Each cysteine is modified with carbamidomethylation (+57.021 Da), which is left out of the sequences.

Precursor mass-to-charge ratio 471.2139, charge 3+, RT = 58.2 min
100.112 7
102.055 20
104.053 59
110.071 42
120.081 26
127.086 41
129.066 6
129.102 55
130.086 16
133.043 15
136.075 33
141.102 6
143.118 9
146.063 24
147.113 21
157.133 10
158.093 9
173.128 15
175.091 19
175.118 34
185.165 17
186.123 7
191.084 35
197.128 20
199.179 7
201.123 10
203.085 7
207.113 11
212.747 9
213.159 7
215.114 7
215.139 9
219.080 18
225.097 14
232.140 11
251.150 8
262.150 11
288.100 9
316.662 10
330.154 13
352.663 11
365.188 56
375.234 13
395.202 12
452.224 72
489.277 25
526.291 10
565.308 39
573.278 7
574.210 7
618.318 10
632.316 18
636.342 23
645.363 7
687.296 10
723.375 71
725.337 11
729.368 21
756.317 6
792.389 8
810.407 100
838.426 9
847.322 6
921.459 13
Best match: AM(+15.99)SHMLCIGYGR [70%] or AMSHM(+15.99)LCIGYGR [30%]
Neutral mass: 1410.620 Da
Labelled peaks (top candidate): 104.053 immonium M, 110.071 immonium H, 133.043 immonium C(cam), 136.075 immonium Y, 158.093 y1-NH3, 175.118 y1, 191.084 a2, 215.114 y2-NH3, 219.080 b2, 232.140 y2, 288.100 b3-H2O, 395.202 y3, 452.224 y4, 565.308 y5, 574.210 b5, 687.296 b6, 725.337 y6, 838.426 y7, 847.322 b7
Likely interfering peptide: MSSFNLSR/2 at m/z 471.23, with 262.150 y2, 375.234 y3, 489.277 y4, 636.342 y5, 723.375 y6, 810.407 y7

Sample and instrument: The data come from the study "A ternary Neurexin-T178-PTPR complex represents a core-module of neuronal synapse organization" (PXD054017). Organisms in this study: Mus musculus and Rattus norvegicus. Proteolysis: trypsin. Fragment ions were generated by HCD.